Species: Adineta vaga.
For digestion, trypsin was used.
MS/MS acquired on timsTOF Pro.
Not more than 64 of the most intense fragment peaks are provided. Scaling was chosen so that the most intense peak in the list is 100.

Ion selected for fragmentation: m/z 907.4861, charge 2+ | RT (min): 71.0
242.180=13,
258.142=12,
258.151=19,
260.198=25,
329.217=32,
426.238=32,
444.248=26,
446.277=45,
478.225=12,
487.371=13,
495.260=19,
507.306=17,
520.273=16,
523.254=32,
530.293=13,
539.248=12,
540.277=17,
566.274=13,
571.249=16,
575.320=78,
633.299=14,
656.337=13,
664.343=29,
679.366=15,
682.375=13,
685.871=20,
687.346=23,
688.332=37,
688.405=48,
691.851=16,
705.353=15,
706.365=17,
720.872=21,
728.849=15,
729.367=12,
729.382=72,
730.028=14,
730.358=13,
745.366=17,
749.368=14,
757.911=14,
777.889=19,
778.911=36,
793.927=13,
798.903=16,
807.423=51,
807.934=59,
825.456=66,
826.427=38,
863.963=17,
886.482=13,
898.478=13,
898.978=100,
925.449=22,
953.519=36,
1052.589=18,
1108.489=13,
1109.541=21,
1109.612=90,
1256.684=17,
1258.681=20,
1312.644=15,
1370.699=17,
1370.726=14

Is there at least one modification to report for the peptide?
None.

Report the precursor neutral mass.
The m/z less the proton mass (1.00728), all multiplied by 2, is 1812.958 Da.

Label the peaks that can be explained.
260.198 y2; 446.277 y3; 575.320 y4; 688.405 y5; 825.456 y6; 953.519 y7; 1052.589 y8; 1109.612 y9; 1256.684 y10; 1370.726 y11; 685.871 y11^2+; 729.382 y12^2+; 778.911 y13^2+; 807.423 y14^2+; 863.963 y15^2+; 258.142 b3; 444.248 b5; 705.353 b7; 777.889 b14^2+; 720.872 y12-NH3^2+; 798.903 y14-NH3^2+; 426.238 b5-H2O; 540.277 b6-H2O; 687.346 b7-H2O; 688.332 b7-NH3; 745.366 b8-NH3; 1109.541 b11-NH3; 898.478 precursor-H2O^2+; 898.978 precursor-NH3^2+; 566.274 int. HLEW

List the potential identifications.
SIGVSNFGVQHLEWLK
How sure: very strong, 99%

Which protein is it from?
NADP-dependent oxidoreductase domain-containing protein (EDS130_LOCUS8957, A0A813YHI6, Adineta ricciae), residues 136 to 151.

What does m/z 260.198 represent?
That peak, m/z 260.198, is y2: the last 2 residues (LK), charge 1+.

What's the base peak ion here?
Identity of m/z 898.978: precursor-NH3^2+ - the whole peptide after loss of ammonia.

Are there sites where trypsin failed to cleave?
The peptide contains none.